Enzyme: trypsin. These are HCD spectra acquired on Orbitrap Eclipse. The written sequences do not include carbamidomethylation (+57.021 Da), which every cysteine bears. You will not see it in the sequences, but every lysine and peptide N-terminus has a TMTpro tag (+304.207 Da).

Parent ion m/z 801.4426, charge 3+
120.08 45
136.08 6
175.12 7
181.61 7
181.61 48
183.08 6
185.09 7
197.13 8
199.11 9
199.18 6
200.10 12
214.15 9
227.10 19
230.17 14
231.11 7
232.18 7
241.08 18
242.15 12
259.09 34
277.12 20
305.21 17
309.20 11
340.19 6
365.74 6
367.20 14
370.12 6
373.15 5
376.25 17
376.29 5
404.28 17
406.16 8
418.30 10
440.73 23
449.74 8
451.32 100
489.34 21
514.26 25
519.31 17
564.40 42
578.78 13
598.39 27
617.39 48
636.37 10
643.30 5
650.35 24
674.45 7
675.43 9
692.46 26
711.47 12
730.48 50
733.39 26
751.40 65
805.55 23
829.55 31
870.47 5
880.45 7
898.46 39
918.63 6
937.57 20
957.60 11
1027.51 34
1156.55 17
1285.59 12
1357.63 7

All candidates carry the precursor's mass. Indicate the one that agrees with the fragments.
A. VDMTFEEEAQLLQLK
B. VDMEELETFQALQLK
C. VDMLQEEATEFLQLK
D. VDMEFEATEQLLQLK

A. Matching b and y ions: 13 for A, 7 for B, 7 for C and 8 for D.

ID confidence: 99%
Marked peaks:
120.08	imm(F)
200.10	internal AQ
214.15	internal QL-CO
241.08	internal EE-H2O
242.15	internal QL
259.09	internal EE
277.12	internal FE
305.21	intact tag
376.29	a1
404.28	b1
406.16	internal FEE
451.32	y1
519.31	b2
564.40	y2
650.35	b3
674.45	y3-H2O
675.43	y3-NH3
692.46	y3
733.39	b4-H2O
751.40	b4
805.55	y4
870.47	a5
880.45	b5-H2O
898.46	b5
918.63	y5
1027.51	b6
1156.55	b7
1285.59	b8
Likely also present: ALQLVQFDCSPELFK (3+, m/z 801.78): b2 489.34, y2 598.39, b3 617.39, y3 711.47, b4 730.48, b5 829.55, y5 937.57, b6 957.60